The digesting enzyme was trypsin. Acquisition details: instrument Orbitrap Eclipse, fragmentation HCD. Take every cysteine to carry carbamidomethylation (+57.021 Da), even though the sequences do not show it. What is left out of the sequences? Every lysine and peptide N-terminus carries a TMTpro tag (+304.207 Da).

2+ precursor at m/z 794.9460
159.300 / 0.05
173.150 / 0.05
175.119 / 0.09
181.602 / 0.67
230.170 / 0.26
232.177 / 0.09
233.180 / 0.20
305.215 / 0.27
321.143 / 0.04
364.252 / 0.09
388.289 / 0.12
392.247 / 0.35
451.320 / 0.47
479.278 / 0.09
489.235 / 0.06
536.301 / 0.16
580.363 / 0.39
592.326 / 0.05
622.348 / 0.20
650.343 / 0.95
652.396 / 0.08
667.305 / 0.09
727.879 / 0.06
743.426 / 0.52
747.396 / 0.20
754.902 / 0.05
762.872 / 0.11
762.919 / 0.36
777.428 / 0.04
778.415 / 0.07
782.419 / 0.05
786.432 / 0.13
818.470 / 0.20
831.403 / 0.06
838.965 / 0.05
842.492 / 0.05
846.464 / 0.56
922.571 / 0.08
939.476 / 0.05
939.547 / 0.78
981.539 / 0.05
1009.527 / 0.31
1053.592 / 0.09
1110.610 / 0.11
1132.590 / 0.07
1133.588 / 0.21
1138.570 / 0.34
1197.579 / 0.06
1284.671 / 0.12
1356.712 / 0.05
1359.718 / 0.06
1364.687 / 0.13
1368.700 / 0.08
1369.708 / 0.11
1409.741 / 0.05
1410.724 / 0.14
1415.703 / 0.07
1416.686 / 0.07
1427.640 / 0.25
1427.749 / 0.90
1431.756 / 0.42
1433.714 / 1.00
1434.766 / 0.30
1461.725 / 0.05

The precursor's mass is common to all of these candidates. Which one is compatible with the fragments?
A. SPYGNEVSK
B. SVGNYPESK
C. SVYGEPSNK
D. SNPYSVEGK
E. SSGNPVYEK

Final answer: E, SSGNPVYEK. Count the b and y ions that match: 3 for A, 3 for B, 4 for C, 3 for D and 15 for E.

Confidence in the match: 0.99
Fragment matches:
451.32: y1
580.36: y2
743.43: y3
842.49: y4
939.55: y5
1053.59: y6
1110.61: y7
392.25: b1
479.28: b2
536.30: b3
650.34: b4
747.40: b5
846.46: b6
1009.53: b7
1138.57: b8
364.25: a1
622.35: a4
818.47: a6
981.54: a7
786.43: precursor-NH3²⁺
489.24: int(PVYE)
305.22: tag ion